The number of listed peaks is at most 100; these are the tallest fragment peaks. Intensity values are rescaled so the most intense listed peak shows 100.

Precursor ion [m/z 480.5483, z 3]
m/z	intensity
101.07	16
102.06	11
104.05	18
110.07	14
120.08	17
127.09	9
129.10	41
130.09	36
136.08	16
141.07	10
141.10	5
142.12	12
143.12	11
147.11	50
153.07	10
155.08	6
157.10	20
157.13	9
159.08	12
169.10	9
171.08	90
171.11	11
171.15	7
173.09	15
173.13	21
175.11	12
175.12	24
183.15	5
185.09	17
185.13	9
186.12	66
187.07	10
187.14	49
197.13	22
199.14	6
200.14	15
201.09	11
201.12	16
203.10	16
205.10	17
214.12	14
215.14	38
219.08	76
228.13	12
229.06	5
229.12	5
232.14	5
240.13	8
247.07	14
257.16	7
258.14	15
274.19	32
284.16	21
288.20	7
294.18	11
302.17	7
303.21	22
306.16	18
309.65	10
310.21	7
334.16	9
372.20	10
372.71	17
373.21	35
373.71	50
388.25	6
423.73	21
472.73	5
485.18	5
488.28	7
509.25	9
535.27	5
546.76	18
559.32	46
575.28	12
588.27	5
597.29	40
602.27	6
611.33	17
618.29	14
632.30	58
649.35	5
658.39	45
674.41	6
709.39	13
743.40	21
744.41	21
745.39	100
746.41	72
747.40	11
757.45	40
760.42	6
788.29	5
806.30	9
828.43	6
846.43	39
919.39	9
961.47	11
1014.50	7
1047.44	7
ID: DMTMDHGTYLQK - 99%
Mods: none | Formula: C60H94N16O21S2 | Calculated monoisotopic mass: 1438.6221 Da | Mass error: +0.7 ppm | Explained intensity: 25% | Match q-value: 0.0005 | Measured neutral mass: 1438.623 Da
Assigned peaks:
- a2, 219.08
- y1, 147.11
- y1-H2O, 129.10
- y10 2+, 597.29
- y7, 846.43
- y1-NH3, 130.09
- y7 2+, 423.73
- y9 2+, 546.76
- imm(M), 104.05
- imm(Q), 101.07
- imm(Y), 136.08
- y2-NH3, 258.14
- imm(H), 110.07
- b2, 247.07
- y6, 709.39
- y8, 961.47
- y2-H2O, 257.16
- y3, 388.25
- y7-H2O, 828.43
- internal TMDH, 485.18
- y8-NH3 2+, 472.73
- b2-H2O, 229.06
- y10-H2O 2+, 588.27

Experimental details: Origin (species): Marchantia polymorpha. Experimental condition: run type: fraction series; material: thallus with rhizoids; pooled conditions: Tak-1, Tak-2, Mpfer-1, Mpmri-1; extract: strong cation exchange fractionation; fraction: SCX fraction 6. For digestion, trypsin was used. Fragmentation by HCD; spectra measured on Q Exactive Plus.